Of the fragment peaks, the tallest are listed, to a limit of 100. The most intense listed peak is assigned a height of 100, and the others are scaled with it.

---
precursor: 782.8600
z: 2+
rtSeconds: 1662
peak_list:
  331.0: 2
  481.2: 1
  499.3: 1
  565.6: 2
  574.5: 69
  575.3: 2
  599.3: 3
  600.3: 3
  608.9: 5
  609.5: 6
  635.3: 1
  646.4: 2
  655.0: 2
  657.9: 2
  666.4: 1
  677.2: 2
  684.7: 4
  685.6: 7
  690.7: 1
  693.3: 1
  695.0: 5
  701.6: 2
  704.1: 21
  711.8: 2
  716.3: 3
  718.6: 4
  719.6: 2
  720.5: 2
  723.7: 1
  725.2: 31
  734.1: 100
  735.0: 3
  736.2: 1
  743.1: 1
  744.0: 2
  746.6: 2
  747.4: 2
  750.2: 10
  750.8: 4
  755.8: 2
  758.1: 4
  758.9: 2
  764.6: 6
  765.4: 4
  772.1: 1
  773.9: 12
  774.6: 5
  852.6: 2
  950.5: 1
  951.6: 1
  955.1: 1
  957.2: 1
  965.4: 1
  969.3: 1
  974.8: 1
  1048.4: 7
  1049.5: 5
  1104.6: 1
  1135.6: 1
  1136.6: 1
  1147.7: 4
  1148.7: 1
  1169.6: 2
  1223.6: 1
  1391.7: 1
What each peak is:
y10^2+: 574.5
y11-H3PO4^2+: 608.9
y11^2+: 657.9
prec-H3PO4^2+: 734.1
prec-H2O^2+: 773.9
b10-H3PO4: 1048.4
b10-H3PO4 isotope: 1049.5
y10: 1147.7
y10 isotope: 1148.7
Leading candidate: YSS[+79.9663]PPAHVKVEDR
Posterior probability: 55%

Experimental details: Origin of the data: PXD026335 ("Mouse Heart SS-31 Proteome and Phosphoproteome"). Sample source (organism): Mus musculus. The study asks how aging changes the heart proteome and phosphoproteome in mice, and whether the mitochondria-targeted peptide elamipretide (SS-31) reverses these changes. Hearts from young mice, old mice, and old mice treated with elamipretide for 8 weeks were analysed by label-free shotgun proteomics. Proteolytic enzyme: trypsin. Dissociation method: CID. MS2 resolution: low (0.5 m/z tolerance).